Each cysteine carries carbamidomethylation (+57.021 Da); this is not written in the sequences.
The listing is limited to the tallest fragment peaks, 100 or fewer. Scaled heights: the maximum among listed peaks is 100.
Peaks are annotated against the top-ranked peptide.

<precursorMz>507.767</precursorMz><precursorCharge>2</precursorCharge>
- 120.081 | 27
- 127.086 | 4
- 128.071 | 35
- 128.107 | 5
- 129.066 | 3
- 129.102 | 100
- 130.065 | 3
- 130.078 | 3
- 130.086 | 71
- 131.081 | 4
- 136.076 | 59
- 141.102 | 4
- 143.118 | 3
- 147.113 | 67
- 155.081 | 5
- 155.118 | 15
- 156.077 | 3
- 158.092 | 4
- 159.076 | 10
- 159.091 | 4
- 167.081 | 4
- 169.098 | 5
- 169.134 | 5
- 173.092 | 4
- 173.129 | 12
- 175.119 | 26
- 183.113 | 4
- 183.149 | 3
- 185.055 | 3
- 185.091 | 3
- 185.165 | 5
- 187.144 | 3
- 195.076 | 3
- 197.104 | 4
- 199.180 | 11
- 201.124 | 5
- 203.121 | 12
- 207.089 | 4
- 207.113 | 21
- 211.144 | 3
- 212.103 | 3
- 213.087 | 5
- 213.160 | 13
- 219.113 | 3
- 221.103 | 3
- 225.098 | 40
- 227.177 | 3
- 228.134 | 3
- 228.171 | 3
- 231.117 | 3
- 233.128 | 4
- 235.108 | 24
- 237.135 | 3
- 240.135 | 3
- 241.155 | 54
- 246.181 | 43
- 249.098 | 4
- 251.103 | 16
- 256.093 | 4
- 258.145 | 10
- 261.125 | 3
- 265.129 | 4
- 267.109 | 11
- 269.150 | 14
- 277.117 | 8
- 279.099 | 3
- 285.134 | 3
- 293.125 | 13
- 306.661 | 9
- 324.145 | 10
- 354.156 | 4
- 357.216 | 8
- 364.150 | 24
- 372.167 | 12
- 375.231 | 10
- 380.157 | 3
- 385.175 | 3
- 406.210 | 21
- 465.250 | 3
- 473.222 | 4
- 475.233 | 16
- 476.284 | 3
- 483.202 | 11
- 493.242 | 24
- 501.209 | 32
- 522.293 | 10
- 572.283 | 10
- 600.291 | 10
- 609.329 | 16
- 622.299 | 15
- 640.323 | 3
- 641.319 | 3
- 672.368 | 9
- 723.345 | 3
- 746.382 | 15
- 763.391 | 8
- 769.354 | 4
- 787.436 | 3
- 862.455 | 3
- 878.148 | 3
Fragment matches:
147.113: y1
246.181: y2
522.293: y4
609.329: y5
746.382: y6
269.150: b2
406.210: b3
493.242: b4
769.354: b6
129.102: y1-H2O
130.086: y1-NH3
228.171: y2-H2O
357.216: y3-H2O
475.233: b4-H2O
622.299: b5-H2O
241.155: a2
465.250: a4
354.156: HSF-H2O internal
364.150: SFE internal
372.167: HSF internal
501.209: EHSF internal
120.081: imm(F)
Assignment: (+26)-IEHSFEVK
How sure: 90%
Theoretical neutral mass: 1013.5182 Da
Intensity explained: 49%
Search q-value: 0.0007

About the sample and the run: Proteins were subjected to digestion with trypsin. Fragmentation by HCD; spectra measured on Q Exactive.